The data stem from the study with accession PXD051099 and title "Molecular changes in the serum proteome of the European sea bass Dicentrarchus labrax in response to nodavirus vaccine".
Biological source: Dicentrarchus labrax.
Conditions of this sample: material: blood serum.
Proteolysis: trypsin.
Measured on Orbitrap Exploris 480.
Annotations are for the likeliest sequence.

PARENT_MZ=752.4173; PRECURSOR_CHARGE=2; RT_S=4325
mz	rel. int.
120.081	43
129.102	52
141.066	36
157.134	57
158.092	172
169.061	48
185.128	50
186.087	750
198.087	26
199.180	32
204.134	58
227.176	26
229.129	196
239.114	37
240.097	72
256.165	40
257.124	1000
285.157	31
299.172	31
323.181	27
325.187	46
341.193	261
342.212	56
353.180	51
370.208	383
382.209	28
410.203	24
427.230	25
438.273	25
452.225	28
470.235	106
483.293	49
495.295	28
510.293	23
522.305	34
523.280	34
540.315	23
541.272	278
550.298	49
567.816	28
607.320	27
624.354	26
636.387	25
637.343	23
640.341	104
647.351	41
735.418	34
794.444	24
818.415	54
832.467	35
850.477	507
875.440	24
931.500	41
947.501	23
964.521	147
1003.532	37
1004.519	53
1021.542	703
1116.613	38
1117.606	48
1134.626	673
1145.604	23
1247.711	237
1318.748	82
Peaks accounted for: 129.102: y1-H2O, 157.134: internal AI-CO, 158.092: a2, 169.061: b2-NH3, 185.128: internal AI, 186.087: b2, 199.180: internal IL-CO, 204.134: y2, 227.176: internal IL, 229.129: a3, 239.114: b3-H2O, 240.097: b3-NH3, 256.165: internal AAI, 257.124: b3, 285.157: internal LGN, 323.181: y3-H2O, 325.187: internal NPL, 341.193: y3, 342.212: a4, 353.180: b4-NH3, 370.208: b4, 382.209: internal LGNP, 452.225: y4-H2O, 470.235: y4, 483.293: b5, 510.293: internal PLVAE, 522.305: b6-H2O, 540.315: b6, 541.272: y5, 567.816: y11++, 624.354: y12++, 640.341: y6, 647.351: internal PLVAEH, 735.418: y7-H2O, 832.467: y8-H2O, 850.477: y8, 947.501: y9-NH3, 964.521: y9, 1003.532: y10-H2O, 1004.519: y10-NH3, 1021.542: y10, 1116.613: y11-H2O, 1117.606: y11-NH3, 1134.626: y11, 1247.711: y12, 1318.748: y13
Top hit: NAAILGNPLVAEHGK 99%
Calculated mass: 1502.8205 Da; Precursor error: -0.3 ppm; Bonds covered: 11 of 14; Observed mass: 1502.820 Da